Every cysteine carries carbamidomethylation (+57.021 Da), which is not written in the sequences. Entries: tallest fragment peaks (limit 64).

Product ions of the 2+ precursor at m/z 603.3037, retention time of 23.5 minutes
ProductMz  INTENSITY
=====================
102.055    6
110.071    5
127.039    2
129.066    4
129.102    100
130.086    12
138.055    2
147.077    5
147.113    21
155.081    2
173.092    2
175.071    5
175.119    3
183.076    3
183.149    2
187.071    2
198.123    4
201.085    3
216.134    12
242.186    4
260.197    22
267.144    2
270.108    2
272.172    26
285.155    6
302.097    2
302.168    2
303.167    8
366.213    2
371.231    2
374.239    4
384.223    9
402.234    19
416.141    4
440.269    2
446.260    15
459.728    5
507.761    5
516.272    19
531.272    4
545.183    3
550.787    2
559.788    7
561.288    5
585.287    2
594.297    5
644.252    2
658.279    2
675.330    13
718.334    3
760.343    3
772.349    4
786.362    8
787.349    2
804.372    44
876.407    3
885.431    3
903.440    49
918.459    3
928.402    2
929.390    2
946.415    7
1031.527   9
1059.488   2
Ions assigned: E immonium = 102.055; y1-H2O = 129.102; y1-NH3 = 130.086; a2 = 147.077; y1 = 147.113; b2 = 175.071; int. GE = 187.071; int. SK-H2O = 198.123; int. SK = 216.134; y2-H2O = 242.186; y2 = 260.197; b3-H2O = 285.155; int. DGE = 302.097; b3 = 303.167; y3-H2O = 371.231; a4 = 374.239; b4-H2O = 384.223; b4 = 402.234; int. ENDG = 416.141; y4 = 446.260; y9-NH3(2+) = 507.761; y9(2+) = 516.272; b5 = 531.272; y10-H2O(2+) = 550.787; y10(2+) = 559.788; y5 = 561.288; parent-H2O(2+) = 594.297; y6 = 675.330; b7 = 760.343; y7-H2O = 786.362; y7-NH3 = 787.349; y7 = 804.372; y8-H2O = 885.431; y8 = 903.440; b9-H2O = 928.402; b9-NH3 = 929.390; b9 = 946.415; y9 = 1031.527; b10 = 1059.488
Candidate sequences:
#1 SSKVENDGELK 0.99
PTMs: none | Calculated mass: 1204.5935 Da | Mass error: -0.6 ppm | Intensity explained: 83% | Bonds covered: 9 of 10 | Source protein: Solute carrier organic anion transporter family member 1A6 (Slco1a6, Q99J94) | Taxon: Mus musculus

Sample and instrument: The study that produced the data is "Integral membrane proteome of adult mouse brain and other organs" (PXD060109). Taxon: Mus musculus. Recorded for this sample: genotype: wild type; material: kidney; extract: integral membrane fraction (carbonate-extracted); time: adult. Cleaved with trypsin.